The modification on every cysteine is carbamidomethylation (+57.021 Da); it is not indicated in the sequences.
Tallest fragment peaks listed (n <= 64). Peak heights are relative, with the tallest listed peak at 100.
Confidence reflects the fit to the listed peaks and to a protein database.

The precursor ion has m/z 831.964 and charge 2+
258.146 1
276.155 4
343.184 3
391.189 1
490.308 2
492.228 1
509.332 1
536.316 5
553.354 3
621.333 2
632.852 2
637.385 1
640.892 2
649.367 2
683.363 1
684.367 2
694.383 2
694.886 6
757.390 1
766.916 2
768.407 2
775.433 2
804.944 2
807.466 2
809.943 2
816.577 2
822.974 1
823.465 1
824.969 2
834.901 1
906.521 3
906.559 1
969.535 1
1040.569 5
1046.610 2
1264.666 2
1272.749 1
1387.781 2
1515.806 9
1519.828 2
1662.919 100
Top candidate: LALTHSALVHKTDEK
Reliability: confident
Next best: none close
Modifications: none | Share of listed intensity explained: 72% | Bonds covered: 11 of 14 | Source protein: Large ribosomal subunit protein bL35 (rpmI, A5FP03) | Position in protein: 42-56 | Measured neutral mass: 1661.913 Da
Annotation: y2 (276.155), y3 (391.189), y4 (492.228), y6 (757.390), y8 (969.535), y9 (1040.569), y11 (1264.666), y12²⁺ (683.363), y14²⁺ (775.433), b5 (536.316), b7 (694.383), b8 (807.466), b9 (906.559), b12 (1272.749), b13 (1387.781), y2-H2O (258.146), y14-NH3²⁺ (766.916), precursor-NH3²⁺ (823.465), precursor (1662.919)

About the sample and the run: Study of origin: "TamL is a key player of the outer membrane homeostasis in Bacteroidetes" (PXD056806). The sample material stems from Flavobacterium johnsoniae. Experimental condition: medium: CYE medium. Proteins were subjected to digestion with trypsin. Analysis was carried out on timsTOF Pro.